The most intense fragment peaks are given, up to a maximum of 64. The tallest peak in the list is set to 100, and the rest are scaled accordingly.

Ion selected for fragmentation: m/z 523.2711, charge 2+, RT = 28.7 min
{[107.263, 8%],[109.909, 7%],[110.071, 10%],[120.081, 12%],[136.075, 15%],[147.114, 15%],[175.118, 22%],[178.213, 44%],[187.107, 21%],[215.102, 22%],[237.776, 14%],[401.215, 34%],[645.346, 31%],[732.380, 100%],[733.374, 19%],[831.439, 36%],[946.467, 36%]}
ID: VDVSMLPER (very strong, 99%)
Molecular formula: C44H76N12O15S | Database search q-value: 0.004 | From protein: Uncharacterized protein (I4F81_010007, A0ACC3CC24) | Residues: 96-104
Labelled peaks: y1 (175.118) | a2 (187.107) | b2 (215.102) | y3 (401.215) | y5 (645.346) | y6 (732.380) | y7 (831.439) | y8 (946.467)

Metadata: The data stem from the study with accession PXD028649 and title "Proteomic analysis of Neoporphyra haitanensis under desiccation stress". Biological source: Pyropia haitanensis. Digested with trypsin. Precursors were fragmented using HCD; instrument: Orbitrap Fusion Lumos.